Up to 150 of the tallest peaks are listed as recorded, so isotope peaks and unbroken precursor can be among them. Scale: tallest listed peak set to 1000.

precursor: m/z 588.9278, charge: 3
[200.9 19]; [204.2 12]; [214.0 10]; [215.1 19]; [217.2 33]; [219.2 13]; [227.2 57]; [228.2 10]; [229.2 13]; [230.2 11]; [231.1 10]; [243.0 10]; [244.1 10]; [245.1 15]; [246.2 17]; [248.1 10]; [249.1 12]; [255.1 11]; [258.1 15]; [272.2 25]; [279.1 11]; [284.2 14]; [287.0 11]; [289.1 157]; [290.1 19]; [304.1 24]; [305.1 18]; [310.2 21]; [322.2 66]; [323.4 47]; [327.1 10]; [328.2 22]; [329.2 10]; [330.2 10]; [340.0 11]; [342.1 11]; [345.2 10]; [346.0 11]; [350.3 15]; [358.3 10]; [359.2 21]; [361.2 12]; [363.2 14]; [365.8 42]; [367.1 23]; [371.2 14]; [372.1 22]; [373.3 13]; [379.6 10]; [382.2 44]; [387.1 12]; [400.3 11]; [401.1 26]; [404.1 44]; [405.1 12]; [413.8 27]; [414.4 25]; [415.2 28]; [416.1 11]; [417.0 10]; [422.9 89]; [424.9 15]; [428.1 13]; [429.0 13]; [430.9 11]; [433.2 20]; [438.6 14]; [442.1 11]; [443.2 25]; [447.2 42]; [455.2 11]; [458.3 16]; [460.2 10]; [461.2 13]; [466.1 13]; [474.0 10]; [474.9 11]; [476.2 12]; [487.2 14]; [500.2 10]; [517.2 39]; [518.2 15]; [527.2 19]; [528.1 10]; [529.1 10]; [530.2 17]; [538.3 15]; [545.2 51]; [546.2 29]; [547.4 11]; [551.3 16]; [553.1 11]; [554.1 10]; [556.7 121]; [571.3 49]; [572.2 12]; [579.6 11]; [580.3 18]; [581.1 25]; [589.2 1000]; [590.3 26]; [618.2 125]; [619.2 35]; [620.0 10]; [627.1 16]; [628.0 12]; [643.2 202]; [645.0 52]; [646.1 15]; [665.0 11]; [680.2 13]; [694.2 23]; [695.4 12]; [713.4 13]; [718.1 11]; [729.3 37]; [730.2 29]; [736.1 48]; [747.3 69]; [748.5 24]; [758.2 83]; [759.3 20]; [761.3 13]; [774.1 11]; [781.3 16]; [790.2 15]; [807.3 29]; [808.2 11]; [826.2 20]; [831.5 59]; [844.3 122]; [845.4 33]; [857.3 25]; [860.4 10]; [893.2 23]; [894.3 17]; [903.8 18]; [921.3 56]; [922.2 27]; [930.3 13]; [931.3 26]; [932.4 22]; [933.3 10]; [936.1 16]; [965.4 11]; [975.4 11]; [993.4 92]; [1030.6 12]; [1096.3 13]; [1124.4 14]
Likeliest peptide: M[Oxidation]MNHDLYPETIDNR (tentative); alternatively MM[Oxidation]NHDLYPETIDNR (tentative)
Precursor neutral mass: 1763.762 Da
Matched peaks, assuming the first: y2 289.1, y3 404.1, y4 517.2, y5 618.2, y6 747.3, y7 844.3, y7^2 422.9, b2 279.1, b4 530.2, b6 758.2, b7 921.3, y6-18 729.3, y3 13C 405.1, y4 13C 518.2, y5 13C 619.2, y6 13C 748.5, b6 13C 759.3, y7 13C 845.4, b7 13C 922.2

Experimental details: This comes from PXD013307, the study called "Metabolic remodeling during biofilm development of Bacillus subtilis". This one is from Bacillus subtilis subsp. subtilis NCIB 3610 = ATCC 6051 = DSM 10. Sample conditions: strain: NCIB 3610; material: pellicle biofilm cells; time: 32 h. Proteolytic enzyme: trypsin. The technique used to fragment the peptides was HCD. MS2 resolution: low (0.5 m/z tolerance).